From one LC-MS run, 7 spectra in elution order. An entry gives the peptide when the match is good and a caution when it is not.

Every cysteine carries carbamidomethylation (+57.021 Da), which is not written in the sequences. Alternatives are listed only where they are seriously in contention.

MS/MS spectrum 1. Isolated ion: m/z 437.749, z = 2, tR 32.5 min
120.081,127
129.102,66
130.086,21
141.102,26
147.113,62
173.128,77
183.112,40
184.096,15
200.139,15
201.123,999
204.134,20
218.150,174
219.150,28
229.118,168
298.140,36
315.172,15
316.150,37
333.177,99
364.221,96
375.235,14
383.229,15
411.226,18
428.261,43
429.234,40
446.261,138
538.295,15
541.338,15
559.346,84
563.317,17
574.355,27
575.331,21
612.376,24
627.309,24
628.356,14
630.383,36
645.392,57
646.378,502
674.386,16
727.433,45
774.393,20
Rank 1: DLSIIDAK, confident
Peak identities:
129.102 → y1-H2O
130.086 → y1-NH3
147.113 → y1
200.139 → y2-H2O
201.123 → a2
218.150 → y2
229.118 → b2
298.140 → b3-H2O
316.150 → b3
333.177 → y3
411.226 → b4-H2O
429.234 → b4
446.261 → y4
541.338 → y5-H2O
559.346 → y5
646.378 → y6

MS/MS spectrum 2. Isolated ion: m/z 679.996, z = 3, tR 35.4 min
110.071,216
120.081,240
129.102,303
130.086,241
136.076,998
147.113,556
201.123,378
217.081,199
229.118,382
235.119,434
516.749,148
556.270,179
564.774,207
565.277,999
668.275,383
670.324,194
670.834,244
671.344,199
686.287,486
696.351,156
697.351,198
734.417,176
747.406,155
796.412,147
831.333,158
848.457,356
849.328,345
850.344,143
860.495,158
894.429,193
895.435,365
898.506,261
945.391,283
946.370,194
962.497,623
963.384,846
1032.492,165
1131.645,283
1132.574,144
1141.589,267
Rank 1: HPNYSSYNINNDVM[+15.9949]LIK, probable
Peak identities:
110.071 → imm. H
129.102 → y1-H2O
130.086 → y1-NH3
136.076 → imm. Y
147.113 → y1
235.119 → b2
668.275 → b6-H2O
686.287 → b6
734.417 → y6
831.333 → b7-H2O
848.457 → y7
945.391 → b8-H2O
946.370 → b8-NH3
962.497 → y8
963.384 → b8

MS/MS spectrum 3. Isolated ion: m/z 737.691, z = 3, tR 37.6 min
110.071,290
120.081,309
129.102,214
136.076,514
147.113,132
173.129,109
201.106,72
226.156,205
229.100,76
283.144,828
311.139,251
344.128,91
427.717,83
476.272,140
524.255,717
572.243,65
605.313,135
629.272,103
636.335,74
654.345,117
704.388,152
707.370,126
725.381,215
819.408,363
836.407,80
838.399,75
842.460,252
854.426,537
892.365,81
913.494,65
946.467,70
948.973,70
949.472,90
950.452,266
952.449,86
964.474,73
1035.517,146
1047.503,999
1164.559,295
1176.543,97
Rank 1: FYPKPTETAEPMDVESLEK, confident
Peak identities:
120.081 → imm. F
129.102 → y1-H2O
136.076 → imm. Y
147.113 → y1
201.106 → internal PM-CO
226.156 → internal PK
229.100 → internal PM
283.144 → a2
311.139 → b2
344.128 → internal PMD
476.272 → y4
524.255 → y9²⁺
572.243 → internal PMDVE
605.313 → y5
654.345 → internal PKPTET
704.388 → y6
819.408 → y7
838.399 → y15²⁺
946.467 → b8-H2O
950.452 → y8
964.474 → b8
1035.517 → b9
1047.503 → y9
1164.559 → b10
1176.543 → y10

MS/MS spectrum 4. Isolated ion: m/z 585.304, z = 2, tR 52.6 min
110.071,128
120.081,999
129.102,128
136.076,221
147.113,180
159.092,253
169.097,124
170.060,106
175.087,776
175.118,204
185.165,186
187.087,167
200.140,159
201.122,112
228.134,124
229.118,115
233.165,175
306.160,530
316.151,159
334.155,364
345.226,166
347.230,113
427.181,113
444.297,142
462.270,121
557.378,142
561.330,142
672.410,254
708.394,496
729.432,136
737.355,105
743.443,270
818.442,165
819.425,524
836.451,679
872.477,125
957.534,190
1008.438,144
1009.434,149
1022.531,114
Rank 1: FWQFVDTVK, confident
Peak identities:
120.081 → imm. F
129.102 → y1-H2O
147.113 → y1
159.092 → imm. W
201.122 → internal TV
306.160 → a2
316.151 → internal VDT
334.155 → b2
347.230 → y3
561.330 → y5
708.394 → y6
818.442 → y7-H2O
819.425 → y7-NH3
836.451 → y7
1022.531 → y8

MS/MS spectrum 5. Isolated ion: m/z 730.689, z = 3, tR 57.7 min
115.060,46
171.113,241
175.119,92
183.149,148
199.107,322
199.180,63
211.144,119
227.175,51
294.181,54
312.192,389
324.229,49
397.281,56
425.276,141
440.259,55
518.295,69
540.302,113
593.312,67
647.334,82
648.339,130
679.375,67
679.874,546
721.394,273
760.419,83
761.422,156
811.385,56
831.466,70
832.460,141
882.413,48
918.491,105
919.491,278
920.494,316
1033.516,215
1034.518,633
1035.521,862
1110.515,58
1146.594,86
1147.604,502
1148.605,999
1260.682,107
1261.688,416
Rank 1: YGVQVTDSPYVVASMGIM[+15.9949]TR, likely; alternatively YGVQVTDSPYVVASM[+15.9949]GIMTR, unlikely
Localization is not certain.
Peak identities for the first candidate:
175.119 → y1
593.312 → y5
648.339 → b6
811.385 → y7
882.413 → y8
1110.515 → b10
Further peaks fit a co-eluting peptide: TPILDSALEETLR, charge 2, m/z 729.40; its peaks: b2 199.107, b3 312.192, b4 425.276, y4 518.295, b5 540.302, y6 760.419, y7 831.466, y8 918.491, y9 1033.516

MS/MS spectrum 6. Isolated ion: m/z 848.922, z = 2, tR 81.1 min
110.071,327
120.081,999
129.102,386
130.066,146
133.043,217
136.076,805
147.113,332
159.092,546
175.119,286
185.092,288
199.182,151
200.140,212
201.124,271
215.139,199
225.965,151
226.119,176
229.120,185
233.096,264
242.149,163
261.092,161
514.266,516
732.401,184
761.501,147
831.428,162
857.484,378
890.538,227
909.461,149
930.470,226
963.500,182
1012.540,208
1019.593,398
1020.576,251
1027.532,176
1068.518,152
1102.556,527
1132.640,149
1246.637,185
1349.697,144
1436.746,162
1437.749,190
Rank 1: EMSGCLEEAFLAIVK, confident
Peak identities:
120.081 → imm. F
129.102 → y1-H2O
133.043 → imm. C(cam)
147.113 → y1
233.096 → a2
261.092 → b2
761.501 → y7
890.538 → y8
1019.593 → y9
1132.640 → y10
1349.697 → y12
1436.746 → y13
1437.749 → y13+i

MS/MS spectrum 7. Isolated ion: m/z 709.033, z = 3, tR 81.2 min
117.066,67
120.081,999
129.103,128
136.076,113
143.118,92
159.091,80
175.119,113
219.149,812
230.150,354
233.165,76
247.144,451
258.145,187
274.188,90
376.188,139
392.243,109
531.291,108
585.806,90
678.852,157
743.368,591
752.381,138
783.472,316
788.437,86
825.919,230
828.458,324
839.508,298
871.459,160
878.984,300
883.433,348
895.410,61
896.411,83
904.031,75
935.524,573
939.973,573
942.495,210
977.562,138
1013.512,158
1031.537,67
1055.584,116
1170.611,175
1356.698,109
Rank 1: VFLDFFWDLAKPDQEVR, confident
Peak identities:
120.081 → imm. F
159.091 → imm. W
175.119 → y1
219.149 → a2
247.144 → b2
274.188 → y2
376.188 → internal FLD
531.291 → y4
585.806 → y10²⁺
678.852 → y11²⁺
743.368 → y6
752.381 → y12²⁺
825.919 → y13²⁺
871.459 → y7
883.433 → y14²⁺
939.973 → y15²⁺
942.495 → y8
1013.512 → y16²⁺
1055.584 → y9
1170.611 → y10
1356.698 → y11

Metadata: The sample was sourced from Scophthalmus maximus. Recorded for this sample: material: liver lipid droplets; time: 48 hours post-injection; treatment: PBS injection (control). Proteins were digested with trypsin. The mass spectrometer used was Q Exactive HF, with HCD as the fragmentation method.